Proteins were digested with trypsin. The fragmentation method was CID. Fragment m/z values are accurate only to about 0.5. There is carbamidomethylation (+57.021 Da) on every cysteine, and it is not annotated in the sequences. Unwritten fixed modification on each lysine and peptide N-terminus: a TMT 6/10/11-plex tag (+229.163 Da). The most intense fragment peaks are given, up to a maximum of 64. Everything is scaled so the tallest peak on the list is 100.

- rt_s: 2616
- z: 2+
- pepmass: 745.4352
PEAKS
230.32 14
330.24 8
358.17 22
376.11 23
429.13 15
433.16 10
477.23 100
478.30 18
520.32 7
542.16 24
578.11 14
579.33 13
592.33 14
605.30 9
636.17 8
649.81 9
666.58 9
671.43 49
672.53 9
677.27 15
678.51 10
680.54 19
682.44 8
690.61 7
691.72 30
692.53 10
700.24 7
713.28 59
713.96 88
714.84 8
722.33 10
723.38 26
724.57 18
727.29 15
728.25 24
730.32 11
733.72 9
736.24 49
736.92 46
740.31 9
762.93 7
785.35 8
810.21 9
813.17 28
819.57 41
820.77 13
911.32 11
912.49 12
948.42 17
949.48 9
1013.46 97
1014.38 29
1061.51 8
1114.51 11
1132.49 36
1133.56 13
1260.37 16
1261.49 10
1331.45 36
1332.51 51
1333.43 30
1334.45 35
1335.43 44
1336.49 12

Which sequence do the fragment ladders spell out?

The neutral mass of the precursor (m/z 745.4352, 2+) is 1488.856 Da.

y series (read from the C-terminus; start 19.018, water plus a proton):
y1 376.11: +357.09 = K(+229.16)
y2 477.23: +101.12 = T
y3 592.33: +115.10 = D
y 819.57: +227.24 = a gap (could be A + R, or L/I + N, or Q + V, in either order)
y 948.42: +128.85 = E
y 1061.51: +113.09 = L/I
y 1132.49: +70.98 = A
Last y -> MH+ (whole peptide): 357.37 = Q with the terminal +229.16

Reading the b ions from the N-terminus, with a proton (1.007) as the start:
b1 358.17: +357.16 = Q with the terminal +229.16
b2 429.13: +70.96 = A
b3 542.16: +113.03 = L/I
b4 671.43: +129.27 = E
b5 728.25: +56.82 = G
b6 785.35: +57.10 = G
b8 1013.46: +228.11 = a gap (could be D + L/I, or E + V, or M + P, or N + N, in either order)
b9 1114.51: +101.05 = T
Delta mass, final b ion to full peptide (MH+ minus water): 357.34 = K(+229.16)

The complement of y 592.33 lies 113.19 from b 785.35: L/I

Result: QALEGGLDTK, 1488.855 Da (calculated). Telling L from I takes more than these masses.

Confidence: 0.99
Peak labels:
477.23  y2
1013.46  b8
736.24  p-18^2+
671.43  b4
819.57  y6
1132.49  y9
1014.38  b8 isotope
542.16  b3
728.25  b5
376.11  y1
358.17  b1
478.30  y2 isotope
948.42  y7
429.13  b2
592.33  y3
1133.56  y9 isotope
1114.51  b9
672.53  b4 isotope
949.48  y7 isotope
1061.51  y8
785.35  b6
330.24  a1
700.24  a5